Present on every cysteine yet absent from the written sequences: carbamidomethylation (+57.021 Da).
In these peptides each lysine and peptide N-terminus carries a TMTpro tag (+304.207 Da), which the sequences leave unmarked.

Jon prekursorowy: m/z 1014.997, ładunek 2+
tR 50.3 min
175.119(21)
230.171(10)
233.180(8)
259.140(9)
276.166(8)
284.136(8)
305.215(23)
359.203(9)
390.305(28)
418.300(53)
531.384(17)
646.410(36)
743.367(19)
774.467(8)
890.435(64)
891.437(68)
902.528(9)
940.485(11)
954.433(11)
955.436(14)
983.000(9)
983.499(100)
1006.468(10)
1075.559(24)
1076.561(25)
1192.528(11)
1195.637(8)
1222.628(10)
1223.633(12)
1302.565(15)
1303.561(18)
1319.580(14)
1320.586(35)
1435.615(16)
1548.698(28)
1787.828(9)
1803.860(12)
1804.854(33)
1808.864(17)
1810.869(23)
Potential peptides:
1. ILDQGEDFPASEM[+15.9949]TR | confident, 99%
Elemental formula: C80[13C]7H138N20[15N]2O31S | Calculated mass: 2027.9795 Da | Share of listed intensity explained: 54% | Bond coverage: 8 of 14 | Source protein: Endoplasmic reticulum resident protein 29 (ERP29, P30040) | Species: Homo sapiens | Order taken from the database: G5-D7, P9-M13
Peaks accounted for:
175.119 → y1
259.140 → y2-NH3
276.166 → y2
305.215 → cleaved tag
359.203 → y3-CH4SO
390.305 → a1
418.300 → b1
531.384 → b2
646.410 → b3
743.367 → y7-CH4SO
774.467 → b4
890.435 → y8-CH4SO
891.437 → y8-CH4SO 13C
954.433 → y8
983.000 → precursor-CH4SO++
1075.559 → b7
1076.561 → b7 13C
1222.628 → b8
1223.633 → b8 13C
1319.580 → y12-CH4SO

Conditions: Organism: Homo sapiens. Protein digestion was performed with trypsin. Fragmentation technique: HCD.